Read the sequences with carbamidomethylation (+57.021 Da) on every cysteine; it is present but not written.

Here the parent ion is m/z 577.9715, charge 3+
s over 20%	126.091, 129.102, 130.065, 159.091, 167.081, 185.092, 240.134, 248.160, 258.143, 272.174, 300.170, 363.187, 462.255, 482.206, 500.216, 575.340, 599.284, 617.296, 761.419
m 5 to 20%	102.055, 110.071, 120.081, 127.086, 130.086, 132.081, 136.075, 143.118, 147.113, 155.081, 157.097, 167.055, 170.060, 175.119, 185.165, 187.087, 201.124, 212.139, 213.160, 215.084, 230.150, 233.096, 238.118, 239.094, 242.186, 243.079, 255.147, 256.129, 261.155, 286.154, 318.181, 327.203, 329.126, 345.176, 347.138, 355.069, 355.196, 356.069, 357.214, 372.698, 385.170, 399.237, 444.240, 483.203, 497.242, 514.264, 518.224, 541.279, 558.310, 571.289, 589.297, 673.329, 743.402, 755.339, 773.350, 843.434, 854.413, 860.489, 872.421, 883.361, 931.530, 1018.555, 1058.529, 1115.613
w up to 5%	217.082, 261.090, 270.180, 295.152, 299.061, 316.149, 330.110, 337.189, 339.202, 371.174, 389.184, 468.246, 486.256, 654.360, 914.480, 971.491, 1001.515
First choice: EMSK[Acetyl]VPSAVWIVDTK 99%
Mods: acetylation on K4
Calculated mass: 1730.8913 Da
Matched intensity: 76%
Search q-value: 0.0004
Taxon: Streptomyces coelicolor
Assignments: imm W = 159.091, y2 = 248.160, y6 = 761.419, imm K(ac)-NH3 = 126.091, y5 = 575.340, y4 = 462.255, b4-H2O = 500.216, internal-WI-CO = 272.174, y3 = 363.187, internal-PS-H2O = 167.081, b5-H2O = 599.284, internal-SK[Acetyl] = 258.143, b5 = 617.296, internal-WI = 300.170, y1-H2O = 129.102, internal-SK[Acetyl]-H2O = 240.134, internal-PS = 185.092, y1 = 147.113, internal-SK[Acetyl]V = 357.214, internal-VW = 286.154, internal-PSA = 256.129, y6-NH3++ = 372.698, a2 = 233.096, y7 = 860.489, internal-VPSA = 355.196, y2-H2O = 230.150, b4 = 518.224, internal-PSA-H2O = 238.118, b8 = 872.421, internal-PS-CO = 157.097, imm K(ac) = 143.118, internal-WIVD = 514.264, y8 = 931.530, internal-VWI = 399.237, internal-PSAVW = 541.279, y9 = 1018.555, internal-IV-CO = 185.165, y4-H2O = 444.240, internal-K[Acetyl]V-CO = 242.186, y10 = 1115.613, b2-H2O = 243.079, y3-H2O = 345.176, b8-H2O = 854.413, y1-NH3 = 130.086, internal-IV = 213.160, a1 = 102.055, a5 = 589.297, y6-H2O = 743.402, y10++ = 558.310, b9 = 971.491, internal-VDT = 316.149, internal-DT = 217.082, internal-MSK[Acetyl] = 389.184, internal-K[Acetyl]V = 270.180, internal-MSK[Acetyl]-H2O = 371.174, b2 = 261.090, b3-H2O = 330.110, internal-PSAVWI = 654.360, internal-SK[Acetyl]V-H2O = 339.202

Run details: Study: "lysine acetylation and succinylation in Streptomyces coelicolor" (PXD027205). Sample from Streptomyces coelicolor. Recorded for this sample: strain: M145; material: mycelium cells; medium: TSB with 50 mM glucose; time: log phase, 2 days. Proteolytic enzyme: trypsin. Mass spectrometer: Q Exactive HF-X. Fragmentation method: HCD.